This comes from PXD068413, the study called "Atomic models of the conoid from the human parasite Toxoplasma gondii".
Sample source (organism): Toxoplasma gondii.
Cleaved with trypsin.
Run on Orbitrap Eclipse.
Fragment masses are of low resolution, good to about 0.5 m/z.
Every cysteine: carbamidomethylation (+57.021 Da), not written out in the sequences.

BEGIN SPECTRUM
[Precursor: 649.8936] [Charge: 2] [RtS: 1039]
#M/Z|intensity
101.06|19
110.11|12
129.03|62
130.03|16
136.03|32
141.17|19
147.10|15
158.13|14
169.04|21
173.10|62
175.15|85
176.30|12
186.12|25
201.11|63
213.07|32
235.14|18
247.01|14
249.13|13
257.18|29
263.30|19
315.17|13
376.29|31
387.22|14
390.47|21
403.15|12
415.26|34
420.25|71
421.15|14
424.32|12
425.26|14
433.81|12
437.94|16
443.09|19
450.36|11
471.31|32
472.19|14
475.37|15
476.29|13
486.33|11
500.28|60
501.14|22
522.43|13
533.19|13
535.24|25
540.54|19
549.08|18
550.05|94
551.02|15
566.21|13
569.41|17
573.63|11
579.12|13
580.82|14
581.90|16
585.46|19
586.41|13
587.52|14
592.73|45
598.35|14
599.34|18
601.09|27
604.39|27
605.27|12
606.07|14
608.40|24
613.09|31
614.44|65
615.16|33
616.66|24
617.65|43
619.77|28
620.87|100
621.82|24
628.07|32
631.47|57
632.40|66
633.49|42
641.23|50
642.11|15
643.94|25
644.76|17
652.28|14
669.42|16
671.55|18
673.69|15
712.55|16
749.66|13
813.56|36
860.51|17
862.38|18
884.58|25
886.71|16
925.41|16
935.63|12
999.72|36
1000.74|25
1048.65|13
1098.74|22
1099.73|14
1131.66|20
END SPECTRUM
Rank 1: TVVDATLKPAKR
P(correct): 99%
Runners-up: none
Modifications: none
Elemental formula: C57H103N17O17
Calculated mass: 1297.7718 Da
Explained intensity: 29%
Backbone bonds with an ion: 8 of 11
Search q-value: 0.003
Taxon: Toxoplasma gondii
Order taken from the database: T1-V2, P9-K11
Ions assigned: y1-NH3 = 158.13; a2 = 173.10; y1 = 175.15; b2 = 201.11; a4 = 387.22; b4 = 415.26; y4 = 471.31; y4 iso1 = 472.19; b5 = 486.33; y9++ = 500.28; y10++ = 550.05; b6-H2O = 569.41; y5 = 599.34; p-H2O++ = 641.23; y6 = 712.55; y7 = 813.56; y8 = 884.58; y9 = 999.72; y9 iso1 = 1000.74; y10 = 1098.74; y10 iso1 = 1099.73